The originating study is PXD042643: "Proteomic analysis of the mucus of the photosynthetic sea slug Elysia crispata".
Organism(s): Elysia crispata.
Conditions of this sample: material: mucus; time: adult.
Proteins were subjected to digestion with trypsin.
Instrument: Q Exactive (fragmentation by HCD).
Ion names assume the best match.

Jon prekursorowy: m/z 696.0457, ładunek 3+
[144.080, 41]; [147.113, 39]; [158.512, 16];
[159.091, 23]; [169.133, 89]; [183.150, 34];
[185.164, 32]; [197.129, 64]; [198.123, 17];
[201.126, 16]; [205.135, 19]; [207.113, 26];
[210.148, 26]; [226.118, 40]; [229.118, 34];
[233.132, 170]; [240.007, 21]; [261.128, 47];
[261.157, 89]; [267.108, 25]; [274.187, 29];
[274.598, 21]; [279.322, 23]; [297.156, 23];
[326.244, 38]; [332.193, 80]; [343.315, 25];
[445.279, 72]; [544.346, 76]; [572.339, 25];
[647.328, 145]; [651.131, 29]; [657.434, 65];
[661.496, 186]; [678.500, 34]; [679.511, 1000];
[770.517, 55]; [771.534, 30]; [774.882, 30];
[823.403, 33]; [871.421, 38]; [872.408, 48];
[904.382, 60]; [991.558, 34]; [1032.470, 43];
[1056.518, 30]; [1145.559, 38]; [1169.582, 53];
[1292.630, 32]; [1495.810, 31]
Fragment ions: 147.11 y1 +K, 261.16 y2 +N, 332.19 y3 +A, 445.28 y4 +L, 544.35 y5 +V, 657.43 y6 +L, 770.52 y7 +L, 261.13 b2 +M(ox)L, 197.13 b2-CH4SO, 233.13 a2, 326.24 internal LLV
Assignment: M(ox)LNEDELRDAILLVLANK (prob. 90%)
Modifications: oxidation on M1; Elemental formula: C90H156N24O30S; Monoisotopic mass: 2085.1140 Da; Mass error: +0.6 ppm; Bond coverage: 8 of 17; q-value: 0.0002; Protein match: ADP-ribosylation factor (RRG08_034385, A0AAE0YD35); Organism: Elysia crispata; Observed mass: 2085.115 Da; Stretches of unproven order: M1-L2, N3-I11